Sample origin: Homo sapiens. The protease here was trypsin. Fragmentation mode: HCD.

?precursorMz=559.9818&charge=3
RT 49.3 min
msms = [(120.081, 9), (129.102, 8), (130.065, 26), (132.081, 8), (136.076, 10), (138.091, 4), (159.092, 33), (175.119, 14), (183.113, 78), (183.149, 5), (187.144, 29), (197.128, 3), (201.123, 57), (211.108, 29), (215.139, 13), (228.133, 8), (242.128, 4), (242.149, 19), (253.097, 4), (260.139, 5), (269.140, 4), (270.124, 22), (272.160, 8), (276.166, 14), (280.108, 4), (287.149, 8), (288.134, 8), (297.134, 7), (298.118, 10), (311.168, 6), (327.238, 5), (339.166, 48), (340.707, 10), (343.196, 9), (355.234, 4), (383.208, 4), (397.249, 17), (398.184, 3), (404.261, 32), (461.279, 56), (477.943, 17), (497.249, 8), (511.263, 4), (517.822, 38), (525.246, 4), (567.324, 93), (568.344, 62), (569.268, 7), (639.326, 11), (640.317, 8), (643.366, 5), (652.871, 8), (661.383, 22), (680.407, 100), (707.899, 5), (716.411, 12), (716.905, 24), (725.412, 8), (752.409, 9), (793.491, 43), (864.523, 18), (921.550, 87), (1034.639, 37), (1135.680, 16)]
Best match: EVQWTLGAILYKTR
Confidence in the match: secure
Elemental formula: C78H124N20O21
Calculated mass: 1676.9250 Da
Error: -0.8 ppm
Protein: Ectonucleoside triphosphate diphosphohydrolase 7 (ENTPD7, Q9NQZ7)
Protein positions: 510-523
Precursor neutral mass: 1676.924 Da
Matched peaks: 175.119 y1+ | 276.166 y2+ | 404.261 y3+ | 567.324 y4+ | 680.407 y5+ | 340.707 y5++ | 793.491 y6+ | 397.249 y6++ | 864.523 y7+ | 921.550 y8+ | 461.279 y8++ | 1034.639 y9+ | 517.822 y9++ | 1135.680 y10+ | 568.344 y10++ | 661.383 y11++ | 725.412 y12++ | 752.409 b13++ | 652.871 y11-NH3++ | 716.411 y12-H2O++ | 716.905 y12-NH3++ | 211.108 b2-H2O+ | 339.166 b3-H2O+ | 525.246 b4-H2O+ | 201.123 a2+ | 187.144 int TL-CO | 197.128 int TL-H2O | 215.139 int TL | 228.133 int VQ | 242.149 int LGA | 260.139 int WT-CO | 270.124 int WT-H2O | 272.160 int TLG | 288.134 int WT | 343.196 int TLGA | 355.234 int LGAI | 136.076 imm(Y) | 159.092 imm(W)